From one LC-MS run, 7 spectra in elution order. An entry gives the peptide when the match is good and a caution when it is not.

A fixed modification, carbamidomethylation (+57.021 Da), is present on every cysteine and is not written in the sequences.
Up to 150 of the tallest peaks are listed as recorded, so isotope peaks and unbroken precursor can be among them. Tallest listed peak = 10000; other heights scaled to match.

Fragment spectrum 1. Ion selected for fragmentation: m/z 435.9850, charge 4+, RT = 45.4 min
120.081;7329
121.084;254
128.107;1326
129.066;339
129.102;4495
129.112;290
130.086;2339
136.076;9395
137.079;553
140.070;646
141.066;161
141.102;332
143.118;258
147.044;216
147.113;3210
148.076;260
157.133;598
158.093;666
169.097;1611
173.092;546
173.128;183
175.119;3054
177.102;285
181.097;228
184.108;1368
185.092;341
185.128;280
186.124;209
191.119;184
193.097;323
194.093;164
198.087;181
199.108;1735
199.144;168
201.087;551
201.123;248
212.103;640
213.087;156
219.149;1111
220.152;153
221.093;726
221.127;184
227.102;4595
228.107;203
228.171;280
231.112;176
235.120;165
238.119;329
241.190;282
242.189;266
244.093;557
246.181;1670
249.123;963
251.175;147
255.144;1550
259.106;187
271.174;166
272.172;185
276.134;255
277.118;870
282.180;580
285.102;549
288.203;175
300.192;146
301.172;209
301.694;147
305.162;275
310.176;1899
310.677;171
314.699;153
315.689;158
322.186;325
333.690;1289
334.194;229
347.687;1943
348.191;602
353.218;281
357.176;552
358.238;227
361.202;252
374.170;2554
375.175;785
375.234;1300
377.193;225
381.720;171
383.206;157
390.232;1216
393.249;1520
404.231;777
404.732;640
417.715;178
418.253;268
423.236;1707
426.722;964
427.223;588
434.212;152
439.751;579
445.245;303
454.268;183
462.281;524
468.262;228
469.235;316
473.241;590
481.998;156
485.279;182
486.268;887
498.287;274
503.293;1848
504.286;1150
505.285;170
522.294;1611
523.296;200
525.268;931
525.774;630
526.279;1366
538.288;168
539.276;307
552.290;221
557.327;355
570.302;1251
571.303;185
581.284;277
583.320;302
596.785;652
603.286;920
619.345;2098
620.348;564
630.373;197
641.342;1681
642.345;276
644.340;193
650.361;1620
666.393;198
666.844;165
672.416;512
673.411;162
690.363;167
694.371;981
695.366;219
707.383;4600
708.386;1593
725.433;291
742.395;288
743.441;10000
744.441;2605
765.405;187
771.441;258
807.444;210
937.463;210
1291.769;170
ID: LKM[Oxidation]HPAIAGDAPEFVK picked at isotope +1, 95%
Theoretical neutral mass: 1738.9076 Da
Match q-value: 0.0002
Order taken from the database: L1-K2, M3-H4, P5-A6, D10-A11
Labelled peaks: y1 147.11, y2 246.18, y3 393.25, y4 522.29, y5 619.35, y5++ 310.18, b2 242.19, b4 526.28, b6 694.37, b6++ 347.69, b7 807.44, b7++ 404.23, b8++ 439.75, b9++ 468.26, y1-H2O 129.10, y1-NH3 130.09, y2-H2O 228.17, y4-H2O 504.29, y5-H2O++ 301.17, b4-CH4SO 462.28, b6-CH4SO 630.37, b11-H2O++ 552.29, a4 498.29, int(AGD) 244.09, int(PAI) 282.18, int(PAIA) 353.22, int(IAGD) 357.18, int(PEF) 374.17, int(PEFV) 473.24, int(PAIAGD) 525.27, imm F 120.08, imm F isotope 121.08, y5++ isotope 310.68, b6++ isotope 348.19, int(PEF) isotope 375.18, b7++ isotope 404.73, y4-H2O isotope 505.29, y4 isotope 523.30, y5 isotope 620.35

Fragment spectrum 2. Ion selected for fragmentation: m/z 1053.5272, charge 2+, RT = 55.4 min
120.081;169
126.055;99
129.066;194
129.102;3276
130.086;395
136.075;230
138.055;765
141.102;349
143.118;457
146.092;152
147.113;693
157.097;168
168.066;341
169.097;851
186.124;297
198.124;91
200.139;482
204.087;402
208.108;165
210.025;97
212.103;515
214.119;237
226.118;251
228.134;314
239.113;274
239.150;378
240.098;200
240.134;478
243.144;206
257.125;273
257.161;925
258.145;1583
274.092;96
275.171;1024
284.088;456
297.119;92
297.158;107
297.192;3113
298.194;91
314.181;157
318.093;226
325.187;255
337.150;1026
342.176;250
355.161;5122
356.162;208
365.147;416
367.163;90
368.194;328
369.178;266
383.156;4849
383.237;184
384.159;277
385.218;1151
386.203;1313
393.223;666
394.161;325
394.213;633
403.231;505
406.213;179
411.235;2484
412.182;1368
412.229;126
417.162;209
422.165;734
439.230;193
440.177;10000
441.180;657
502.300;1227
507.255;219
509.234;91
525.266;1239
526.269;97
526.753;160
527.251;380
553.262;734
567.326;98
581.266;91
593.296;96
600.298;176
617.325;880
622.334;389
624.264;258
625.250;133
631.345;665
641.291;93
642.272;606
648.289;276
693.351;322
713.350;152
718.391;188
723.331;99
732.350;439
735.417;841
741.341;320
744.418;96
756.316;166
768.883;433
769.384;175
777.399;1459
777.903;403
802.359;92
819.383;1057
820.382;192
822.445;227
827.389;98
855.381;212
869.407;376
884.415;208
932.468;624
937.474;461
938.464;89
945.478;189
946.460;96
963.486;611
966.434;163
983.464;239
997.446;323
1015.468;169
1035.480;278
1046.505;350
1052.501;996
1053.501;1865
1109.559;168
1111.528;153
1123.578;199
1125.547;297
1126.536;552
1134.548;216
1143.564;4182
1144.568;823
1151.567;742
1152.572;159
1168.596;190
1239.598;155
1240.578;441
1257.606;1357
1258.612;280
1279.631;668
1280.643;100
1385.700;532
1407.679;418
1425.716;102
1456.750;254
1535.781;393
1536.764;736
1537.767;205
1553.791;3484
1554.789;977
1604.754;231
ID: EN[Ammonia-loss]GVGIPAKNPNLSDDVQQK, 70%
Labelled peaks: y1 147.11, y2 275.17, y3 403.23, y4 502.30, y5 617.33, y6 732.35, y7 819.38, y8 932.47, y9 1046.51, y10 1143.56, y11 1257.61, y12 1385.70, y12++ 693.35, y13 1456.75, y14 1553.79, y14++ 777.40, b3 284.09, b4 383.16, b5 440.18, b6 553.26, b10 963.49, b16 1604.75, y1-H2O 129.10, y1-NH3 130.09, y2-H2O 257.16, y2-NH3 258.15, y3-H2O 385.22, y3-NH3 386.20, y5-NH3 600.30, y7-NH3 802.36, y10-H2O 1125.55, y10-NH3 1126.54, y11-H2O 1239.60, y11-NH3 1240.58, y14-H2O 1535.78, y14-NH3 1536.76, y14-NH3++ 768.88, b4-H2O 365.15, b5-H2O 422.17, b10-H2O 945.48, b10-NH3 946.46, a4 355.16, a5 412.18, a6 525.27, int(PA-CO) 141.10, int(GV) 157.10, int(PA) 169.10, int(AK) 200.14, int(NP) 212.10, int(GVG) 214.12, int(NL) 228.13, int(KN) 243.14, int(QQ) 257.13, int(PAK) 297.19, int(AKN) 314.18, int(SDD) 318.09, int(PNL) 325.19, int(PAKN) 411.24, int(SDDV) 417.16, int(NPNL) 439.23, int(PAKNPN) 622.33, int(PNLSDD) 642.27, int(PAK) isotope 298.19, a4 isotope 356.16, b4 isotope 384.16, b5 isotope 441.18, a6 isotope 526.27, y14-NH3++ isotope 769.38, y14++ isotope 777.90, y7 isotope 820.38, y10 isotope 1144.57, y11 isotope 1258.61, y14-NH3 isotope 1537.77, y14 isotope 1554.79

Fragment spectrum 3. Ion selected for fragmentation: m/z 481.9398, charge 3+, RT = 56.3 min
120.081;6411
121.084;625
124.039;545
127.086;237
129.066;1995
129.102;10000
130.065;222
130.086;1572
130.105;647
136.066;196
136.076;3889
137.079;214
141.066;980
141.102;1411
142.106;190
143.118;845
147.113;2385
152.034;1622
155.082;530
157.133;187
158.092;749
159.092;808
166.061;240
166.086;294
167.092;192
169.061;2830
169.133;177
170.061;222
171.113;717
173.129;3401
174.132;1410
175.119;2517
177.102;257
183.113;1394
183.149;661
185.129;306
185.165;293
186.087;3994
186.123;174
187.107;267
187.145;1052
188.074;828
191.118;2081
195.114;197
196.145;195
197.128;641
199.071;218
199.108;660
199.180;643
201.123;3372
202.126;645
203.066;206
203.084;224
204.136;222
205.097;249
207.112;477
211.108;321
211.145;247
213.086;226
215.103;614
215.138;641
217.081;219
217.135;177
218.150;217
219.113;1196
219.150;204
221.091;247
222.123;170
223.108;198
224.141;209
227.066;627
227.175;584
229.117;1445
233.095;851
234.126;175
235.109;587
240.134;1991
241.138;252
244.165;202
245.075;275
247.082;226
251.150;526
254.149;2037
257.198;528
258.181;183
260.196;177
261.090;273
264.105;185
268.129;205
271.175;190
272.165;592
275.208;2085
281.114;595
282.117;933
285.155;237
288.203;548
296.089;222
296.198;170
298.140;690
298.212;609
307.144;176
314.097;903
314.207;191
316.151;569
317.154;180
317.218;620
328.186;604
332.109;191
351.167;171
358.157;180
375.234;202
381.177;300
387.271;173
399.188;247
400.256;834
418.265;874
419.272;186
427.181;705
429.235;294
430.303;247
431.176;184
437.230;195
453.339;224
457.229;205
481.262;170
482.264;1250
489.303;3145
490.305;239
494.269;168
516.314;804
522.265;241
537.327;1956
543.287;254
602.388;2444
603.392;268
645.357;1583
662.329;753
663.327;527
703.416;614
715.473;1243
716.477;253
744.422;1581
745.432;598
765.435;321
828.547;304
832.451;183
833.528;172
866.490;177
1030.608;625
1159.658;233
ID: GQVEDSLLIAE[Methyl]KK, 90%
Theoretical neutral mass: 1442.7981 Da
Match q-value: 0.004
Order taken from the database: G1-Q2, D5-S6
Labelled peaks: y1 147.11, y2 275.21, y3 418.27, y4 489.30, y5 602.39, y6 715.47, y7 828.55, y9 1030.61, y10 1159.66, b2 186.09, b3 285.16, y1-H2O 129.10, y1-NH3 130.09, y2-H2O 257.20, y2-NH3 258.18, y3-H2O 400.26, y3-NH3++ 201.12, b2-NH3 169.06, b3-NH3 268.13, a2 158.09, int(SLL-H2O) 296.20, int(DSL-H2O) 298.14, int(LIA) 298.21, int(EDS-H2O) 314.10, int(SLL) 314.21, int(DSL) 316.15, int(IAE[Methyl]) 328.19, int(EDS) 332.11, int(DSLL) 429.24, int(VEDS) 431.18, y1-H2O isotope 130.11, int(DSL) isotope 317.15, y3 isotope 419.27, y4 isotope 490.31, y5 isotope 603.39, y6 isotope 716.48

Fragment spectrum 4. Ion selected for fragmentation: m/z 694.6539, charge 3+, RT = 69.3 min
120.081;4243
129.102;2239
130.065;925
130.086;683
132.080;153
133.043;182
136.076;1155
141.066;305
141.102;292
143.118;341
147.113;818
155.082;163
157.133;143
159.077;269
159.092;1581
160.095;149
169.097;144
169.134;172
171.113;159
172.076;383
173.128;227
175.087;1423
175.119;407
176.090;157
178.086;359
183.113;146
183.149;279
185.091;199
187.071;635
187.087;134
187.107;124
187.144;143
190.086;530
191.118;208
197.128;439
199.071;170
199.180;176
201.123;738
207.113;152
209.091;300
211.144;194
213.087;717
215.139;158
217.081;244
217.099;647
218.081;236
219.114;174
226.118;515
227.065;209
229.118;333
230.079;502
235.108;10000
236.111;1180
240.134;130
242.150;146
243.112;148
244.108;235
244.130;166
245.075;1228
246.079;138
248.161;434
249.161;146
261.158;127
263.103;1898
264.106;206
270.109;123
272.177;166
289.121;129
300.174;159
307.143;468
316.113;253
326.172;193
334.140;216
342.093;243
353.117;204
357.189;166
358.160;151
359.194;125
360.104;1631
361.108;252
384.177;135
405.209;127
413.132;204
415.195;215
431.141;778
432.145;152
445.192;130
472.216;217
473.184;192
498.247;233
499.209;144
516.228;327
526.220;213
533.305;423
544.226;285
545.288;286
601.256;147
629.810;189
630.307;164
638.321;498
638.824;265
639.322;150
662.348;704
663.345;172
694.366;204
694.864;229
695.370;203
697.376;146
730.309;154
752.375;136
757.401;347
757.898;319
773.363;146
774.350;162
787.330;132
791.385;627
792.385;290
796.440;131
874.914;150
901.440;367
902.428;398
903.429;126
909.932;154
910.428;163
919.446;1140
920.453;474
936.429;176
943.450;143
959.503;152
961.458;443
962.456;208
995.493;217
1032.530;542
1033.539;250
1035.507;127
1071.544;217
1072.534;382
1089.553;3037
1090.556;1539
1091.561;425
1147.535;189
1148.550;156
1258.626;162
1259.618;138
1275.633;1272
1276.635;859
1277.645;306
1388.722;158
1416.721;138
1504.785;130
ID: DFADEDLWGIQEERETK picked at isotope +1, 99%
Theoretical neutral mass: 2079.9385 Da
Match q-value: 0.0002
Order taken from the database: D1-F2, D4-E5, R14-E15
Labelled peaks: y1 147.11, y2 248.16, y4 533.31, y5 662.35, y6 791.39, y7 919.45, y8 1032.53, y9 1089.55, y10 1275.63, y10++ 638.32, y11 1388.72, y12++ 752.38, y15++ 909.93, b2 263.10, b3 334.14, y1-H2O 129.10, y1-NH3 130.09, y3-H2O 359.19, y7-H2O 901.44, y7-NH3 902.43, y9-H2O 1071.54, y9-NH3 1072.53, y10-NH3++ 629.81, a2 235.11, int(GI-CO) 143.12, int(AD-CO) 159.08, int(GI) 171.11, int(AD) 187.07, int(FA-CO) 191.12, int(DL-CO) 201.12, int(DE-CO) 217.08, int(FA) 219.11, int(DE-H2O) 227.07, int(DL) 229.12, int(IQ) 242.15, int(WG) 244.11, int(DE) 245.08, int(ADE) 316.11, int(DED-H2O) 342.09, int(LWG) 357.19, int(EDL) 358.16, int(DED) 360.10, int(DLW) 415.20, int(ADED) 431.14, int(DLWG) 472.22, imm F 120.08, imm W 159.09, imm W isotope 160.10, a2 isotope 236.11, int(DE) isotope 246.08, y2 isotope 249.16, b2 isotope 264.11, int(DED) isotope 361.11, int(ADED) isotope 432.15, y10-NH3++ isotope 630.31, y10++ isotope 638.82, y10++ 2nd isotope 639.32, y6 isotope 792.39, y7-NH3 isotope 903.43, y15++ isotope 910.43, y7 isotope 920.45, y8 isotope 1033.54, y9 isotope 1090.56, y9 2nd isotope 1091.56, y10 isotope 1276.64, y10 2nd isotope 1277.65

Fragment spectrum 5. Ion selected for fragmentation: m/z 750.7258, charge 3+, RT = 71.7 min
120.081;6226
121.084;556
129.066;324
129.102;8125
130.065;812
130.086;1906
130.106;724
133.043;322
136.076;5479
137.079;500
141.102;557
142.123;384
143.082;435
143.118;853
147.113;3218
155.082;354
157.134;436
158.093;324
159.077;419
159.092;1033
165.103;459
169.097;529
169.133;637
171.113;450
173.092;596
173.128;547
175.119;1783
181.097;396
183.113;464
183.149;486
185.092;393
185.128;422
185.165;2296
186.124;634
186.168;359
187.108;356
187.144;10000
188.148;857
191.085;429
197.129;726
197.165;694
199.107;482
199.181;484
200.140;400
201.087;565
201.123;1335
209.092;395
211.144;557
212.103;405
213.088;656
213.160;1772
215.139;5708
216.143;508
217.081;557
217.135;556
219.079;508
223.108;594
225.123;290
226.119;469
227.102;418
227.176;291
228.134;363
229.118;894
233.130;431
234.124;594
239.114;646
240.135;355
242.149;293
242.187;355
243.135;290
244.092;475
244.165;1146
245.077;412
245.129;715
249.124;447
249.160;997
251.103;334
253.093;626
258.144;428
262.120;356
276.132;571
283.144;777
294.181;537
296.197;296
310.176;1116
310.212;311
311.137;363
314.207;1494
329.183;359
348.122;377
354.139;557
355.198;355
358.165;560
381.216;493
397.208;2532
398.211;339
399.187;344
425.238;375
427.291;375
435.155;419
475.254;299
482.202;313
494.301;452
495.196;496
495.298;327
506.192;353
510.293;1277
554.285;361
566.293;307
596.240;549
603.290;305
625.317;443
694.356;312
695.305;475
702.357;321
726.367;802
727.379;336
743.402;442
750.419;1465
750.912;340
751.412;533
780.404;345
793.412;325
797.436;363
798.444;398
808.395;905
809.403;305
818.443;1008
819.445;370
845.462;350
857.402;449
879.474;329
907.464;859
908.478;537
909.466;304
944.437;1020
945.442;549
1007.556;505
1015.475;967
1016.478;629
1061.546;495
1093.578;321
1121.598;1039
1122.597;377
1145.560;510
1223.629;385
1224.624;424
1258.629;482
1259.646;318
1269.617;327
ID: TLVLVTHDQNIASMTDISYK picked at isotope +1, 99%
Theoretical neutral mass: 2248.1409 Da
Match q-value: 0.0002
Order taken from the database: T1-L2, V5-Q9
Labelled peaks: y1 147.11, y2 310.18, y3 397.21, y3++ 199.11, y4 510.29, y5 625.32, y6 726.37, y7 857.40, y8 944.44, y9 1015.48, b2 215.14, b3 314.21, b4 427.29, b9 1007.56, b10 1121.60, y1-H2O 129.10, y1-NH3 130.09, b2-H2O 197.13, b3-H2O 296.20, a2 187.14, int(MTD) 348.12, int(THD) 354.14, int(SMTD) 435.16, int(THDQ) 482.20, int(HDQN) 495.20, imm Y 136.08, y1-H2O isotope 130.11, imm Y isotope 137.08, a2 isotope 188.15, b2 isotope 216.14, y3 isotope 398.21, y8 isotope 945.44, y9 isotope 1016.48, b10 isotope 1122.60

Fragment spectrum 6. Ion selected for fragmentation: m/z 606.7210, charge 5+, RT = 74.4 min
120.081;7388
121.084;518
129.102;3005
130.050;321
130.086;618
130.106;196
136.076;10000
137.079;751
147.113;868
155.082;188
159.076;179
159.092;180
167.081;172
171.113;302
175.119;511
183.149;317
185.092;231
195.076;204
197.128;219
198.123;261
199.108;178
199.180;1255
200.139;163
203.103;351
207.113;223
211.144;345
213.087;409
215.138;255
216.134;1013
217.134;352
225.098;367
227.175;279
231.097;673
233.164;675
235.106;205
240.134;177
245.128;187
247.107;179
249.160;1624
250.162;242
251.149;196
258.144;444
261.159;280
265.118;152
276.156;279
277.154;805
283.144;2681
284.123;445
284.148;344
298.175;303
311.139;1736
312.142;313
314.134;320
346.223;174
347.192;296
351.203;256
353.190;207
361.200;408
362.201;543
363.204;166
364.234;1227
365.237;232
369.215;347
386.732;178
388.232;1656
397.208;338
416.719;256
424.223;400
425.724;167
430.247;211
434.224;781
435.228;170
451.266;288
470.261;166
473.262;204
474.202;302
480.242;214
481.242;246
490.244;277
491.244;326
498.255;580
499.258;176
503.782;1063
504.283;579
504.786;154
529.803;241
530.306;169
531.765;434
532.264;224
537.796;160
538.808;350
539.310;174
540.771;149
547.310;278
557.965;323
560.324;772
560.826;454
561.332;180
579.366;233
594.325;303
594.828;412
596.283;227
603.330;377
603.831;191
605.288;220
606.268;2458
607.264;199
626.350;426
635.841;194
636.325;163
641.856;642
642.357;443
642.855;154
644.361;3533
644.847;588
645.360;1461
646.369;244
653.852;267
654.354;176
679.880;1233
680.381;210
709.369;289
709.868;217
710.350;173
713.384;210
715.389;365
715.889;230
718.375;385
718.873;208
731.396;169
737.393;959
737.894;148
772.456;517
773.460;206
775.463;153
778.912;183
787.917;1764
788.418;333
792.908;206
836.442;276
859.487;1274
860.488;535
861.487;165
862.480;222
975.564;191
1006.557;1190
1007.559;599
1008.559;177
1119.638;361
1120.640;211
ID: IIHSKPGELTETEYFYLFSKPLSAEK picked at isotope +2, 99%
Theoretical neutral mass: 3026.5641 Da
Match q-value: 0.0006
Order taken from the database: P6-E8
Labelled peaks: y1 147.11, y2 276.16, y3 347.19, y4 434.22, y5 547.31, y6 644.36, y7 772.46, y7++ 386.73, y8 859.49, y8++ 430.25, y9 1006.56, y9++ 503.78, y10 1119.64, y10++ 560.32, y11++ 641.86, y12++ 715.39, b2 227.18, b3 364.23, b4 451.27, b5 579.37, b8 862.48, b9 975.56, b10++ 538.81, b11++ 603.33, b12++ 653.85, b13++ 718.38, y1-H2O 129.10, y1-NH3 130.09, y2-H2O 258.14, y6-H2O 626.35, y13-H2O++ 787.92, b3-H2O 346.22, b4-H2O++ 217.13, b10-H2O++ 529.80, b11-H2O++ 594.33, b12-H2O++ 644.85, b13-H2O++ 709.37, a2 199.18, int(PG) 155.08, int(SA) 159.08, int(PL-CO) 183.15, int(LT-H2O) 197.13, int(SK-H2O) 198.12, int(TE-CO) 203.10, int(FS-CO) 207.11, int(PL) 211.14, int(TE-H2O) 213.09, int(LT) 215.14, int(SK) 216.13, int(HS) 225.10, int(TE) 231.10, int(LF-CO) 233.16, int(FS) 235.11, int(YL-CO) 249.16, int(IH) 251.15, int(LF) 261.16, int(YL) 277.15, int(YF-CO) 283.14, int(PGE) 284.12, int(PLS) 298.18, int(YF) 311.14, int(HSK) 353.19, int(FSK) 363.20, int(PLSA) 369.22, int(PGEL) 397.21, int(FYL) 424.22, int(YFY) 474.20, int(PGELT) 498.26, imm F 120.08, imm Y 136.08, imm F isotope 121.08, y1-H2O isotope 130.11, imm Y isotope 137.08, int(YL-CO) isotope 250.16, int(YF-CO) isotope 284.15, int(YF) isotope 312.14, b3 isotope 365.24, y4 isotope 435.23, int(PGELT) isotope 499.26, y9++ isotope 504.28, y9++ 2nd isotope 504.79, b10-H2O++ isotope 530.31, b10++ isotope 539.31, y10++ isotope 560.83, y10++ 2nd isotope 561.33, b11-H2O++ isotope 594.83, b11++ isotope 603.83, y11++ isotope 642.36, y11++ 2nd isotope 642.86, y6 isotope 645.36, y6 2nd isotope 646.37, b12++ isotope 654.35, b13-H2O++ isotope 709.87, y12++ isotope 715.89, b13++ isotope 718.87, y7 isotope 773.46, y13-H2O++ isotope 788.42, y8 isotope 860.49, y8 2nd isotope 861.49, y9 isotope 1007.56, y9 2nd isotope 1008.56, y10 isotope 1120.64

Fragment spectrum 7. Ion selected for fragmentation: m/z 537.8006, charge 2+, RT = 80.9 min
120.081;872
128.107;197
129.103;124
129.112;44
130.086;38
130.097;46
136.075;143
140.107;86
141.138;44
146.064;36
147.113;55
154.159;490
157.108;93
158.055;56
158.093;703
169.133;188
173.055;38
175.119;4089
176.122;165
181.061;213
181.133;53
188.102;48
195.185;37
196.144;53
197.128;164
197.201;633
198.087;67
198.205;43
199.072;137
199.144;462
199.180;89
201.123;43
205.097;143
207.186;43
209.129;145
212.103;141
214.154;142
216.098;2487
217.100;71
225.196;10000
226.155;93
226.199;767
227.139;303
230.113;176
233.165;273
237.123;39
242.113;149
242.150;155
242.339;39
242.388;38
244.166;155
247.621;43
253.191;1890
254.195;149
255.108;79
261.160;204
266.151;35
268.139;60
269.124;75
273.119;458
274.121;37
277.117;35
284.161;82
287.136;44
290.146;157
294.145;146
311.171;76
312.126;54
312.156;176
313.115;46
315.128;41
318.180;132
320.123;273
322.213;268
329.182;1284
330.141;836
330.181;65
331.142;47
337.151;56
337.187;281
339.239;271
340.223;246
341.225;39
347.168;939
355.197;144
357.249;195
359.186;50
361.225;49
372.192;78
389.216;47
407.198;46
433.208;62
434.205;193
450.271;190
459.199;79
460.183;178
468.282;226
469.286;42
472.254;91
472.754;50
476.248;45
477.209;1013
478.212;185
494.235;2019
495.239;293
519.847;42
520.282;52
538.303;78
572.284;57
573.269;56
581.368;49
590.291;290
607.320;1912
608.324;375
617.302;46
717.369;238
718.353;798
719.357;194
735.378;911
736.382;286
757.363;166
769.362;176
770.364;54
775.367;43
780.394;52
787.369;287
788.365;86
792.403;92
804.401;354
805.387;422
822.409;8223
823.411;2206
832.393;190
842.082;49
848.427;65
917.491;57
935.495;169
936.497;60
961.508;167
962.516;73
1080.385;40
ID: [Delta:H(2)C(2)]-LLSQLFGDR, 85%
Theoretical neutral mass: 1073.5869 Da
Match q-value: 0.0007
Order taken from the database: none
Labelled peaks: y1 175.12, y2 290.15, y3 347.17, y4 494.24, y4++ 247.62, y5 607.32, y6 735.38, y7 822.41, y8 935.50, b1 140.11, b2 253.19, b3 340.22, b4 468.28, b5 581.37, y1-H2O 157.11, y1-NH3 158.09, y2-NH3 273.12, y3-NH3 330.14, y4-NH3 477.21, y5-NH3 590.29, y6-H2O 717.37, y6-NH3 718.35, y6-H2O++ 359.19, y7-H2O 804.40, y7-NH3 805.39, y8-H2O 917.49, b3-H2O 322.21, b4-H2O 450.27, a2 225.20, int(GD) 173.06, int(SQ-CO) 188.10, int(SQ-H2O) 198.09, int(LS) 201.12, int(FG) 205.10, int(QL-CO) 214.15, int(SQ) 216.10, int(LF-CO) 233.17, int(QL) 242.15, int(LF) 261.16, int(LSQ-H2O) 311.17, int(LFG) 318.18, int(FGD) 320.12, int(LSQ) 329.18, int(QLF) 389.22, int(LFGD) 433.21, int(SQLF) 476.25, imm F 120.08, imm R 129.11, y1 isotope 176.12, int(SQ) isotope 217.10, a2 isotope 226.20, b2 isotope 254.20, y2-NH3 isotope 274.12, y3-NH3 isotope 331.14, b3 isotope 341.23, b4 isotope 469.29, y4-NH3 isotope 478.21, y4 isotope 495.24, y5 isotope 608.32, y6-NH3 isotope 719.36, y6 isotope 736.38, y7 isotope 823.41, y8 isotope 936.50

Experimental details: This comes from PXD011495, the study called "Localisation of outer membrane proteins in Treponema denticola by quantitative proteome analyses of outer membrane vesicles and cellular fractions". Material from Treponema denticola ATCC 35405 was analysed. enzyme=trypsin. Instrument: Q Exactive.